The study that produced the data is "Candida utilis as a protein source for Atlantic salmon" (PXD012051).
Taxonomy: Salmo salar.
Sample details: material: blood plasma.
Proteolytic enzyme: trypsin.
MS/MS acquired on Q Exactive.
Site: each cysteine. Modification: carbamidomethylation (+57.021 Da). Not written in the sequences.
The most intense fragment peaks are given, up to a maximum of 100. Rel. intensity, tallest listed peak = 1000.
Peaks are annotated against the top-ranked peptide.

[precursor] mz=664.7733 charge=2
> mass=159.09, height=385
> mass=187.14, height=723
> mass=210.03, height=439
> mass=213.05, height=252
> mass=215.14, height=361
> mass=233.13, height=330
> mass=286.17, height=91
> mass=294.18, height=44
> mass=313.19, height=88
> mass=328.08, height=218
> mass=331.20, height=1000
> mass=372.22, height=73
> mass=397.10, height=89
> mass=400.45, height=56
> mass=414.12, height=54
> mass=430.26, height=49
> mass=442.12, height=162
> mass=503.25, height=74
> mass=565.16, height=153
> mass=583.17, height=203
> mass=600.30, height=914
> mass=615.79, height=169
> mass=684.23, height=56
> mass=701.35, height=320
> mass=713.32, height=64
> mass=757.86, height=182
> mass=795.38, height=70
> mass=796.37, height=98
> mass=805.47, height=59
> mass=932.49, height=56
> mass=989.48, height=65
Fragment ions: y3 +PSK at 331.20; y5 +GD at 503.25; y6 +P at 600.30; y7 +T at 701.35; b2 +DN[Ammonia-loss] at 213.05; b3 +D at 328.08; b4 +N at 442.12; y3-H2O at 313.19; a4 at 414.12; Imm-W at 159.09
Call: DN[Ammonia-loss]DNWTPGDPSK
P(correct): 0.70